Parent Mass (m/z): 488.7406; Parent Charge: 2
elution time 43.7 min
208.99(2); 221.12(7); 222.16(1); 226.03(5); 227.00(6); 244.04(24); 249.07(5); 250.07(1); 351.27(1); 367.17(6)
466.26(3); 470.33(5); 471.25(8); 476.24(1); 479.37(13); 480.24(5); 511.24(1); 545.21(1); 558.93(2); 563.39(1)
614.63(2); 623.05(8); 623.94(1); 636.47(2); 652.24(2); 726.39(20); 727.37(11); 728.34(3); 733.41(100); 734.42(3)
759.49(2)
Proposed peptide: DQPGLDFGK (confidence 0.98)
Elemental formula: C43H65N11O15
Calculated monoisotopic mass: 975.4662 Da
Precursor mass error: +0.5 ppm
Explained intensity: 58%
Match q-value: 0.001
Source protein: Glucose-1-phosphate adenylyltransferase (glgC, A0A1M5XXM6)
Protein positions: 211-219
Organism: Butyrivibrio fibrisolvens
Order not fixed by the main ion series: D1-Q2, P3-L5, D6-K9
Annotation: b2-H2O (226.03), b2-NH3 (227.00), b2 (244.04), y7 2+ (367.17), y4 (466.26), y7 (733.41), y7 M+1 (734.42)

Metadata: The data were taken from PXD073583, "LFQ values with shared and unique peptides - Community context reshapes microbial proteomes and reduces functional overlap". Conditions of this sample: medium: YCFA medium. Digestion was done with trypsin. The peptide ions were fragmented by CID. Fragment masses are of low resolution, good to about 0.5 m/z.